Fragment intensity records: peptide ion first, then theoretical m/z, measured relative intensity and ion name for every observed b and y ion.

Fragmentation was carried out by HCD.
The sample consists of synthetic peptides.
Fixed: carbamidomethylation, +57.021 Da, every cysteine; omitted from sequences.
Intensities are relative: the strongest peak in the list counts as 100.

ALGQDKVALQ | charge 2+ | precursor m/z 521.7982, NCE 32
147.08 100 y_1
185.13 38 b_2
242.15 6 b_3
260.16 23 y_2
331.20 2 y_3
356.70 1 b_7^2+
370.21 3 b_4
392.22 3 b_8^2+
401.23 1 y_7^2+
430.27 2 y_4
485.24 5 b_5
486.28 2 y_9^2+
558.36 7 y_5
613.33 8 b_6
673.39 20 y_6
712.40 49 b_7
783.44 31 b_8
801.45 5 y_7
858.47 50 y_8
896.52 15 b_9

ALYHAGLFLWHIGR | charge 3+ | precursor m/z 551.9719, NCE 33
175.12 26 y_1
185.13 100 b_2
232.14 5 y_2
241.65 9 y_4^2+
334.68 4 y_5^2+
345.22 13 y_3
348.19 2 b_3
464.76 6 y_7^2+
482.28 26 y_4
485.25 5 b_4
521.30 5 y_8^2+
549.81 5 y_9^2+
556.29 4 b_5
585.33 13 y_10^2+
653.86 7 y_11^2+
655.35 25 b_11^2+
668.36 26 y_5
726.39 9 b_7
735.39 7 y_12^2+
781.45 7 y_6
873.46 11 b_8
928.52 7 y_7
986.55 6 b_9
1098.62 2 y_9
1169.66 2 y_10
1172.63 2 b_10

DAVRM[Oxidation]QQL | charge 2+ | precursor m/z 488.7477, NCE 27
132.10 27 y_1
187.07 100 b_2
260.16 17 y_2
286.14 27 b_3
359.17 55 b_6^2+
395.72 6 y_6^2+
423.20 84 b_7^2+
442.24 27 b_4
589.28 36 b_5
691.36 56 y_5
717.33 94 b_6
790.42 41 y_6
845.39 58 b_7

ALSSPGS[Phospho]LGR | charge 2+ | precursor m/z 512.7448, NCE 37
175.12 41 y_1
185.13 89 b_2
232.14 18 y_2
272.16 12 b_3
333.65 100 y_6^2+
345.22 26 y_3
377.17 11 y_7^2+
512.22 4 y_4
569.24 5 y_5
666.30 31 y_6
753.33 5 y_7
840.36 14 y_8

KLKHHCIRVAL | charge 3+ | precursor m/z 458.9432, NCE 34
132.10 18 y_1
203.14 6 y_2
242.19 13 b_2
322.70 9 b_5^2+
366.22 2 y_6^2+
370.28 5 b_3
402.72 5 b_6^2+
434.74 100 y_7^2+
458.31 13 y_4
503.27 97 y_8^2+
507.34 6 b_4
537.31 3 b_8^2+
567.32 62 y_9^2+
571.39 31 y_5
622.36 4 b_10^2+
623.86 97 y_10^2+
731.42 70 y_6
868.48 43 y_7
1005.54 9 y_8

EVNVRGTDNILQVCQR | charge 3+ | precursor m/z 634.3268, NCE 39
175.12 32 y_1
229.12 5 b_2
232.11 2 y_3^2+
303.18 12 y_2
343.16 4 b_3
463.21 39 y_3
549.78 2 b_10^2+
562.28 65 y_4
598.33 5 b_5
606.32 1 b_11^2+
690.34 100 y_5
756.40 4 b_7
779.91 1 y_13^2+
803.42 66 y_6
836.93 11 y_14^2+
871.43 58 b_8
886.47 1 y_15^2+
916.50 2 y_7
985.47 76 b_9
1030.55 3 y_8
1098.55 12 b_10
1211.64 4 b_11